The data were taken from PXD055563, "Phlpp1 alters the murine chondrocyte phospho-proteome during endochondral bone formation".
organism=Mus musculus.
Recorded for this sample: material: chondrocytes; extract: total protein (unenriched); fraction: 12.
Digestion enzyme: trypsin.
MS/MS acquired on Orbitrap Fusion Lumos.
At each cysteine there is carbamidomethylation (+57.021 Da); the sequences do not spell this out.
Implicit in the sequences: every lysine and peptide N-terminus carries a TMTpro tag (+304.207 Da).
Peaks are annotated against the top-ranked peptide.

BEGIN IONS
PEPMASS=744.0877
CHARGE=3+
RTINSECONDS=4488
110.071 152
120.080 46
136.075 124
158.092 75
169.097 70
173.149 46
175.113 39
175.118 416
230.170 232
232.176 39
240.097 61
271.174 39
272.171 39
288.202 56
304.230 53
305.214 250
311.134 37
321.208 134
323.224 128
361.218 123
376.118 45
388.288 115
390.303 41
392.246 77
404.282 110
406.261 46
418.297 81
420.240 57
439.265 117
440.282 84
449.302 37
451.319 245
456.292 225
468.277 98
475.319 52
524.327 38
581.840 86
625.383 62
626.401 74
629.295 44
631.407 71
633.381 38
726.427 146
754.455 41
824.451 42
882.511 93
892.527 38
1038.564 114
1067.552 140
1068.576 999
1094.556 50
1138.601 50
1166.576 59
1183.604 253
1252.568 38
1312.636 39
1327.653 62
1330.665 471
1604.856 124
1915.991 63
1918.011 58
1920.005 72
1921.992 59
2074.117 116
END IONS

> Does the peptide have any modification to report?
Yes, it bears deamidation on N4.

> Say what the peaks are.
175.12 = y1, 288.20 = y2, 456.29 = y4, 626.40 = y6, 754.46 = y7, 882.51 = y8, 1068.58 = y10, 1183.60 = y11, 468.28 = b1, 524.33 = b3++, 581.84 = b4++, 1604.86 = b8, 158.09 = y1-NH3, 271.17 = y2-NH3, 439.27 = y4-NH3, 1166.58 = y11-NH3, 440.28 = a1, 169.10 = internal PA, 120.08 = imm F, 136.08 = imm Y, 305.21 = cleaved tag

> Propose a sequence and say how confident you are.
{"YFKN[Deamidated]GEQQAVPALR": "99%"}